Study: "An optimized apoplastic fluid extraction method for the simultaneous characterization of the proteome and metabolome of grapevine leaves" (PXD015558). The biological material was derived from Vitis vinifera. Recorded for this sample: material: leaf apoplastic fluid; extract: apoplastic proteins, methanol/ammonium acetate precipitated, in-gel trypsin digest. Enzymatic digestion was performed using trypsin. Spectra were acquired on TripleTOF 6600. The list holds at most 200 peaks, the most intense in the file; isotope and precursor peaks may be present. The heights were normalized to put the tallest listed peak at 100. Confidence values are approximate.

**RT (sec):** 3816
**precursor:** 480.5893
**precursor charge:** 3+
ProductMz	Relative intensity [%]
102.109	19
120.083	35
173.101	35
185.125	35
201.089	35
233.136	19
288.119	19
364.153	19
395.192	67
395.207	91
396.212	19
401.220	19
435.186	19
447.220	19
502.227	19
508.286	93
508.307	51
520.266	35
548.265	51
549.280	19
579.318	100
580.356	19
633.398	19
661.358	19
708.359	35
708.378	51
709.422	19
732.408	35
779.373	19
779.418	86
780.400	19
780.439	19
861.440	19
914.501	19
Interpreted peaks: 120.08 immonium F | 185.13 b2 | 201.09 internal AE | 288.12 internal ATD | 364.15 internal TDF | 395.21 y3 | 396.21 y3 iso1 | 435.19 internal ATDF | 447.22 internal DFIA | 508.29 y4 | 520.27 y9^2 | 548.27 b5 | 579.32 y5 | 661.36 b6 | 708.36 y6 | 732.41 b7 | 779.42 y7 | 861.44 b8
Peptide call: LATDFIAEALGYR (99%)
Mods: none | Theoretical neutral mass: 1438.7456 Da | Intensity explained: 64% | Residues the ladder does not order: L1-A2, T3-D4, G11-R13